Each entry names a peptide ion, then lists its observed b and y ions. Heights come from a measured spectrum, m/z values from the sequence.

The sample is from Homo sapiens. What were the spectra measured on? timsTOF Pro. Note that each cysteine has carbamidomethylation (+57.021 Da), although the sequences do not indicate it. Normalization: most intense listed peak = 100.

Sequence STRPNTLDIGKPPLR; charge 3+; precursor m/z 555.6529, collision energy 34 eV
329.169, 100% [b6 2+];
482.309, 78% [y4];
885.442, 70% [b8];
556.284, 50% [b5];
667.425, 50% [y6];
657.331, 42% [b6];
442.241, 39% [b4];
1183.643, 37% [b11];
998.527, 36% [b9];
385.256, 33% [y3];
770.416, 32% [b7];
1055.548, 28% [b10];
895.536, 27% [y8];
610.404, 16% [y5]

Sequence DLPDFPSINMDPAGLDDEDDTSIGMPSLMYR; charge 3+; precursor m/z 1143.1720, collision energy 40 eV
577.788, 100% [y10 2+];
588.266, 89% [b5];
326.171, 74% [b3];
1215.019, 64% [y22 2+];
1007.940, 59% [y18 2+];
1245.546, 56% [b11];
954.454, 55% [y8];
1272.040, 55% [y23 2+];
766.392, 52% [y6];
772.351, 52% [b7];
885.435, 52% [b8];
1413.635, 46% [b13];
999.478, 44% [b9];
1067.538, 38% [y9];
469.223, 38% [y3];
1154.570, 36% [y10];
897.432, 34% [y7];
1130.519, 19% [b10];
1255.617, 7% [y11]

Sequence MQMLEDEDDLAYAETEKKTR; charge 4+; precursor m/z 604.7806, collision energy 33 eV
381.727, 100% [y6 2+];
481.767, 100% [y8 2+];
331.203, 82% [y5 2+];
762.447, 80% [y6];
563.299, 73% [y9 2+];
598.817, 73% [y10 2+];
891.489, 72% [y7];
770.386, 67% [y13 2+];
655.359, 62% [y11 2+];
532.357, 61% [y4];
391.147, 59% [b3];
1107.397, 58% [b9];
877.343, 54% [b7];
633.273, 52% [b5];
962.527, 52% [y8];
661.399, 45% [y5];
404.262, 35% [y3];
748.300, 30% [b6];
504.231, 28% [b4];
1125.590, 22% [y9]

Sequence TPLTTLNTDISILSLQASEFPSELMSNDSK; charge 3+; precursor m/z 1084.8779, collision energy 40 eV
1070.573, 100% [b10];
794.371, 99% [y7];
681.287, 84% [y6];
1270.689, 73% [b12];
550.247, 69% [y5];
741.414, 68% [b7];
1383.773, 66% [b13];
1254.567, 62% [y11];
1107.499, 59% [y10];
413.239, 36% [b4];
923.414, 29% [y8];
1470.642, 24% [y13];
1010.446, 13% [y9]